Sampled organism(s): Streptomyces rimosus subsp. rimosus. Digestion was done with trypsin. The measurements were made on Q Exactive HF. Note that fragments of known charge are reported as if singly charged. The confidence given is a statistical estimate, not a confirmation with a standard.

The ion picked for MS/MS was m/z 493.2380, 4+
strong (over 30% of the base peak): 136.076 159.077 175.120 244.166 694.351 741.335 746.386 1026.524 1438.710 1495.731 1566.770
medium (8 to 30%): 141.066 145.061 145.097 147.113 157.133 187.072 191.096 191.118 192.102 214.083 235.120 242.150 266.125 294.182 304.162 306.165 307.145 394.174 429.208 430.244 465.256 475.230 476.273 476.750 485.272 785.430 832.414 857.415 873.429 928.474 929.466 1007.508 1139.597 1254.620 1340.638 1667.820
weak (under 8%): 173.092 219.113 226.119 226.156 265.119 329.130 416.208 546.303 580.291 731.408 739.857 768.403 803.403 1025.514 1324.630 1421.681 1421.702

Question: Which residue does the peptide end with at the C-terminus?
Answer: R, that is, arginine.

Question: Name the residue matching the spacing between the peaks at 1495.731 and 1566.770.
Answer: The distance between the peaks is 71.039, which fits the residue mass of alanine (A), 71.037.

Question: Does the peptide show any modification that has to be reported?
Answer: No modifications to list.

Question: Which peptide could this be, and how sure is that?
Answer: SGSATAGPSDAERPPREER
Assignment confidence: confident

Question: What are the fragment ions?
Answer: y1 = 175.120, y2 = 304.162, y9 = 1139.597, y10 = 1254.620, y12 = 1438.710, y13 = 1495.731, y14 = 1566.770, y15 = 1667.820, y16^3 = 580.291, b2 = 145.061, y11-NH3 = 1324.630, y12-NH3 = 1421.681, y13-NH3^2 = 739.857, b3-H2O = 214.083, internal AGP = 226.119

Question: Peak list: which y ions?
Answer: y1, y2, y9, y10, y12, y13, y14, y15 and y16.

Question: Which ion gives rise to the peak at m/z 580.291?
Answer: Assignment for m/z 580.291: y16^3, i.e. the last 16 residues (ATAGPSDAERPPREER), charge 3+.

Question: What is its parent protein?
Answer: DUF6286 domain-containing protein (SRIMR7_31915, A0ABY3Z8Y6), residues 16 to 34.